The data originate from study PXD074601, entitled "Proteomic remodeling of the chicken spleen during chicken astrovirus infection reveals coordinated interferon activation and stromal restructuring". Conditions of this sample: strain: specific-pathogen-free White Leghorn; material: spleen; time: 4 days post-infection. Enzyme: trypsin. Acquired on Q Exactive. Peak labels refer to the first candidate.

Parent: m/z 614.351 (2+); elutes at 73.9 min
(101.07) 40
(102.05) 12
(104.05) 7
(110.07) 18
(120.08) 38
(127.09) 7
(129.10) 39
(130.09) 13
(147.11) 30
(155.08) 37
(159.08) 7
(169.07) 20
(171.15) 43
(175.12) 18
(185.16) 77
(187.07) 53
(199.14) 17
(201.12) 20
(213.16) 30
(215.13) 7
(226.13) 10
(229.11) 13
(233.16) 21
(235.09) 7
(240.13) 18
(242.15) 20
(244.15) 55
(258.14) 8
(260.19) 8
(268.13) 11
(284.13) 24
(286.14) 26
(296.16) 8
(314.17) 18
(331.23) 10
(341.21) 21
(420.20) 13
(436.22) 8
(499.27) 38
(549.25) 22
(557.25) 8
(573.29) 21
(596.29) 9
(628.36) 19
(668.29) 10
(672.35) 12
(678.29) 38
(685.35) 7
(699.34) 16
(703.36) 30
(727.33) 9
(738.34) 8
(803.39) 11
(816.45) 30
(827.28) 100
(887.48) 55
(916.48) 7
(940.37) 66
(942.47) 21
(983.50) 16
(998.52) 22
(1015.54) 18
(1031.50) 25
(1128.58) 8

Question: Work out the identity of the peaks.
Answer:
147.11  y1 +K
260.19  y2 +I
331.23  y3 +A
703.36  y6 +ENE
816.45  y7 +L
887.48  y8 +A
1015.54  y9 +Q
213.16  b2 +VL
129.10  y1-H2O
130.09  y1-NH3
685.35  y6-H2O
998.52  y9-NH3
499.27  y9-H2O++
185.16  a2

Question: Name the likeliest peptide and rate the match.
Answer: VLQALENEAIK
Confidence: secure, 99%
Looks chimeric with: VVDLMVHMASK [z=2] - y4 436.22, y6 672.35, y7 803.39, y8 916.48, y9 1031.50